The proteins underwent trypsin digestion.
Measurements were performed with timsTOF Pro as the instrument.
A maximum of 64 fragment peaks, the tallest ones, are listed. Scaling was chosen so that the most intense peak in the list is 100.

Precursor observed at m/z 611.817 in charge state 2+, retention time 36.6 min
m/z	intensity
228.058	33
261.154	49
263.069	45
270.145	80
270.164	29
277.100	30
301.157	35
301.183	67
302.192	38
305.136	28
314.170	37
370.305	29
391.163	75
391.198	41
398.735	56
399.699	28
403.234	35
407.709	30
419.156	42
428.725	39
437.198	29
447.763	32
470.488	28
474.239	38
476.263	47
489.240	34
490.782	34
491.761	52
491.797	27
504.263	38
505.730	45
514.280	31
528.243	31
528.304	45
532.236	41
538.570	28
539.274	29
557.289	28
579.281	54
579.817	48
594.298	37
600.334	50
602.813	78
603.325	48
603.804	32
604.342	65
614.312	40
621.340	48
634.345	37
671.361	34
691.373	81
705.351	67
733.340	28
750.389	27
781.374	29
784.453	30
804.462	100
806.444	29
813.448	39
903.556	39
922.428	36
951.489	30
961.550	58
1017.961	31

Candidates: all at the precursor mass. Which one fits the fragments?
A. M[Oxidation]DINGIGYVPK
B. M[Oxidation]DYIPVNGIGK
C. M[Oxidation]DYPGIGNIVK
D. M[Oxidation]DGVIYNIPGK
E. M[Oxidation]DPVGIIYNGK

Option: D; peptide: M[Oxidation]DGVIYNIPGK. Matched b and y ions per candidate: 1 for A, 1 for B, 1 for C, 8 for D and 1 for E.

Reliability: fairly high
Peak identities: 263.069 = b2, 301.183 = y3, 391.163 = a4, 419.156 = b4, 528.304 = y5, 532.236 = b5, 602.813 = parent-H2O++, 691.373 = y6, 804.462 = y7, 922.428 = b8